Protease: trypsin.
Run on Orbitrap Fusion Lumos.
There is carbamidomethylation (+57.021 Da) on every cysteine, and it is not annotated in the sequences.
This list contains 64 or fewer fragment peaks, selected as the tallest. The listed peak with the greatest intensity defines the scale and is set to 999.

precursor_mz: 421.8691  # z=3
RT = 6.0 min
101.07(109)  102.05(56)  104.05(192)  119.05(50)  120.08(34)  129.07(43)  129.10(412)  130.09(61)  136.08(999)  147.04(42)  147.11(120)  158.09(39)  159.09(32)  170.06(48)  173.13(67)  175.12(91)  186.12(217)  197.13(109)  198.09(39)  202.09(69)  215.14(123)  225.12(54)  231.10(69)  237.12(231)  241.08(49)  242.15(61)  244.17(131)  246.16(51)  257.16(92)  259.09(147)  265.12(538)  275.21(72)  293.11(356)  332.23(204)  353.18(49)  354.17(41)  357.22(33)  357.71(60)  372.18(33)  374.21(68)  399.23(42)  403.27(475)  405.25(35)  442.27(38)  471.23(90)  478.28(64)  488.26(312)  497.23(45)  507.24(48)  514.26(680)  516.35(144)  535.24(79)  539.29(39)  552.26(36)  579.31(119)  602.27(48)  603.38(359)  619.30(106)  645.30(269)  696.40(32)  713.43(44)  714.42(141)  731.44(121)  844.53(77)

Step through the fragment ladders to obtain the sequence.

The 3+ precursor ion, m/z 421.8691, has neutral mass 1262.585 Da.

From the C-terminus, the y series, with water plus one proton (19.018) as its origin:
y1 175.12: +156.10 = R
y2 246.16: +71.04 = A
y3 374.21: +128.05 = Q
y4 488.26: +114.05 = N
y5 619.30: +131.04 = M
Subtracting the last y ion from MH+: 644.29 = an unassigned stretch

b ladder, starting at 1.007 for a proton, read from the N-terminus:
b(n) 399.23: +398.22 = an unassigned stretch
b(n) 514.26: +115.03 = D
b(n) 645.30: +131.04 = M

These singly charged ions give only part of the sequence: [gap 398.22]DMMNQAR.

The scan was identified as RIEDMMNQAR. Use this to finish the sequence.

Gap 398.22 -> RIE (398.228)
Whole peptide: calculated 1262.586 Da, measured 1262.585.

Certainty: firm
Marked peaks: b4 (514.26) | y4 (488.26) | b5 (645.30) | immonium M (104.05) | immonium Q (101.07) | y5 (619.30) | y1 (175.12) | y4-NH3 (471.23) | y3 (374.21) | immonium E (102.05) | y2 (246.16) | y5-NH3 (602.27) | b4-NH3 (497.23) | b3 (399.23) | y1-NH3 (158.09)